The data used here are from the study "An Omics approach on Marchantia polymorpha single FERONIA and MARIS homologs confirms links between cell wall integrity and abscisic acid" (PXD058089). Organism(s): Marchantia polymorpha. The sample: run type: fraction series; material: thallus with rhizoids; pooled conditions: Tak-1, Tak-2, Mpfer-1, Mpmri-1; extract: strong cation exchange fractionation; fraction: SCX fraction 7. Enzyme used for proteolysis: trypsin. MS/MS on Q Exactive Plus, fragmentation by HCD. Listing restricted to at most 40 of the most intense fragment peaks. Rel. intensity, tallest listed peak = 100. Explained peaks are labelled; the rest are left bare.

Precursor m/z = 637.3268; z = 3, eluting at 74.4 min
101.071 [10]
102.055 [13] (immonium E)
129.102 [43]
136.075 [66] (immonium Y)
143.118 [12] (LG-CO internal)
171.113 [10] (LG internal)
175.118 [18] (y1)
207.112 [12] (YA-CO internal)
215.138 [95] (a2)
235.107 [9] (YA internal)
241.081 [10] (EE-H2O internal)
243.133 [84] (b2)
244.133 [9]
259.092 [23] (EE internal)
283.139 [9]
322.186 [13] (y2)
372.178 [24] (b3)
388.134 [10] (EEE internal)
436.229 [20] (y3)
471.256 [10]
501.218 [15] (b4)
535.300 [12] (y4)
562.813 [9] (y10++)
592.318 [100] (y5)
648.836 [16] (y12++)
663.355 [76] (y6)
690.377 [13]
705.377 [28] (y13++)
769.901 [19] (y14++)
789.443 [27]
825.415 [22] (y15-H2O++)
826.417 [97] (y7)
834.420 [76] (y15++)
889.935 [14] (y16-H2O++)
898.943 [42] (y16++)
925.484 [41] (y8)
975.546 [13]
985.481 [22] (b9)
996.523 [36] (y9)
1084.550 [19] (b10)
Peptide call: IEEELGDKAVYAGVNFR (confidence 99%)
Mods: none
Precursor error: +0.2 ppm
Backbone bonds with an ion: 15 of 16
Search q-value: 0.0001
Neutral mass: 1908.959 Da
Stretches of unproven order: G6-D7